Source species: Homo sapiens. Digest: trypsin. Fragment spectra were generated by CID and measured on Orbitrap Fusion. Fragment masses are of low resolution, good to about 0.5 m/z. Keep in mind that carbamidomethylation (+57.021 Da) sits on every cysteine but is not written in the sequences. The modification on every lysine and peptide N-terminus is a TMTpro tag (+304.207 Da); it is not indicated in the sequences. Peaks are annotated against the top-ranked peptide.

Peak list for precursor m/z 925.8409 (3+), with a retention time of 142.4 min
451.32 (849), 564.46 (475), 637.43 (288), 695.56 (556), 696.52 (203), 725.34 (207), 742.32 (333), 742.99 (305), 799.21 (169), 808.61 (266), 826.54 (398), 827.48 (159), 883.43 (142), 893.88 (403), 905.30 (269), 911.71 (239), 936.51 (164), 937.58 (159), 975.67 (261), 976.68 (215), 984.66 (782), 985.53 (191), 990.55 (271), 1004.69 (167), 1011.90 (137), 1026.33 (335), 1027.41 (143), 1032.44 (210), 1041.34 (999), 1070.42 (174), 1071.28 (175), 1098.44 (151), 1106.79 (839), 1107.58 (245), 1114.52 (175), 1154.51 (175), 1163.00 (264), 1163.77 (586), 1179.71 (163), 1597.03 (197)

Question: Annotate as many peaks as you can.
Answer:
451.32,y1
564.46,y2
695.56,y3
808.61,y4
1179.71,y7
1026.33,y15^2+
725.34,b3
826.54,b4
742.32,b10^2+
1597.03,b11
799.21,b11^2+
984.66,b14^2+
1041.34,b15^2+
1106.79,b16^2+
975.67,y14^2+ or b14-18^2+
1163.00,b17^2+ or y17-18^2+
696.52,y3 isotope
827.48,b4 isotope

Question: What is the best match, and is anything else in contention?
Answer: QYETPFEGNLINQEIMLK [0.99]

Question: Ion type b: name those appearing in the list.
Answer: b3, b4, b10, b11, b14, b15 and b16.